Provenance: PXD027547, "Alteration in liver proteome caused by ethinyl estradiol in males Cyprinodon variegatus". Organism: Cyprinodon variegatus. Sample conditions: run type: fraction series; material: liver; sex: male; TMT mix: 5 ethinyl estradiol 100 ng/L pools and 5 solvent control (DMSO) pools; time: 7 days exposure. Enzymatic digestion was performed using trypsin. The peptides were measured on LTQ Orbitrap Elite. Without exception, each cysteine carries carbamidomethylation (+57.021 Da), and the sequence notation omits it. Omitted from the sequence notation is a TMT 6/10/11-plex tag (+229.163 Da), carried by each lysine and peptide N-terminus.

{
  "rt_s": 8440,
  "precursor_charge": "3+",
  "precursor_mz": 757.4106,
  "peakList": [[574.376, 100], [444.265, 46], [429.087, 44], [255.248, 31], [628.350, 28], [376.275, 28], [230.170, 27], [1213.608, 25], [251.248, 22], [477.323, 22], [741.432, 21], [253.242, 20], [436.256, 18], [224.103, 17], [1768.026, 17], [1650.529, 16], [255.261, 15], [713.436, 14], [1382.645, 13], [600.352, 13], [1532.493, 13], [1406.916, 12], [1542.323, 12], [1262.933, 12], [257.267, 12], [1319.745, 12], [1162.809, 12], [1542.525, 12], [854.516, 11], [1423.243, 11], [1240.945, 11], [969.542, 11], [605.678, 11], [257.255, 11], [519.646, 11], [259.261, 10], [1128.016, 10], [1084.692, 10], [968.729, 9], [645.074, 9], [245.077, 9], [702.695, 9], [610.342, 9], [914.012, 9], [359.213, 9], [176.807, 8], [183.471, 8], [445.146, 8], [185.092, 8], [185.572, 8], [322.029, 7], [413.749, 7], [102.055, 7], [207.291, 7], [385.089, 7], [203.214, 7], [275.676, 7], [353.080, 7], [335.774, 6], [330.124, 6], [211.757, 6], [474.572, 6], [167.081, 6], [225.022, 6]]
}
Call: VDPSLLDEDEGPSLPTK 99%
Monoisotopic mass: 2269.2095 Da
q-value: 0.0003
Precursor neutral mass: 2269.210 Da
Residues the ladder does not order: V1-D2, P3-S4, E8-D9, E10-L14
Peak labels: immonium E 102.055; cleaved tag 230.170; y(1) 376.275; b(2) 444.265; y(2) 477.323; y(3) 574.376; a(4) 600.352; b(4)-18 610.342; b(4) 628.350; a(5) 713.436; b(5) 741.432; b(6) 854.516; b(7) 969.542; b(9) 1213.608